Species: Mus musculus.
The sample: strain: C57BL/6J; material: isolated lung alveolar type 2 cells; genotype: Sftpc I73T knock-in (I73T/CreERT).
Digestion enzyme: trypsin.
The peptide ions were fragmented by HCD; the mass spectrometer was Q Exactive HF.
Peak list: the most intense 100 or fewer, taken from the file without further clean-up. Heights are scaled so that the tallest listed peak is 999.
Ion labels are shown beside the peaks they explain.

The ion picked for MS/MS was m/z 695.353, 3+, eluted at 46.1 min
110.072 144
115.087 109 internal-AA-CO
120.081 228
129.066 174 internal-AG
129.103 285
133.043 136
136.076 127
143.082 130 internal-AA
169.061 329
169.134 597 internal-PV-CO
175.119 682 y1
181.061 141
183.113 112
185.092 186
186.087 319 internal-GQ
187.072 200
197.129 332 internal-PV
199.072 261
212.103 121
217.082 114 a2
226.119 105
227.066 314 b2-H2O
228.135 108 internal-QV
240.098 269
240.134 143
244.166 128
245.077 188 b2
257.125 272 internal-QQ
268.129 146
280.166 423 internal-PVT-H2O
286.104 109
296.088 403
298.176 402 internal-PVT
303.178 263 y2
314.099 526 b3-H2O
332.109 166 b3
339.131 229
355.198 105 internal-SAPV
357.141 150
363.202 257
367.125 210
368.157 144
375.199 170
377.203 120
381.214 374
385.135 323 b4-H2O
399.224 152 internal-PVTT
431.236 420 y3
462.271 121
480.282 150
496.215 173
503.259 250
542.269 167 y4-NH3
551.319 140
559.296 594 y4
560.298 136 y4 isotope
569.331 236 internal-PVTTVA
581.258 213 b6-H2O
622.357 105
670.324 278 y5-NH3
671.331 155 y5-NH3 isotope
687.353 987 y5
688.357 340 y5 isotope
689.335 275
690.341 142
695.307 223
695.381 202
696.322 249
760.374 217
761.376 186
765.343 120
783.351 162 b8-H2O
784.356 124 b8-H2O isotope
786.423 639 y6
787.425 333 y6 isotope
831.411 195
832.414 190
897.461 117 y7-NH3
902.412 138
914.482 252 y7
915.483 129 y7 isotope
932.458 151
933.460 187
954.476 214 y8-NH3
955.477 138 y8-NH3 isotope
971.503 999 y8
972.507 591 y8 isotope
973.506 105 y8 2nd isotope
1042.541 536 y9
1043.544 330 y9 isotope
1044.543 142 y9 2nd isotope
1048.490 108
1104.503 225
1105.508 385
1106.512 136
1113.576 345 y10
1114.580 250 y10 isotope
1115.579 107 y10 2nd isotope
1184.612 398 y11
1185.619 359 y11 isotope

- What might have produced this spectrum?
  - EDSAPVTTVAAAGQVQQQQR | firm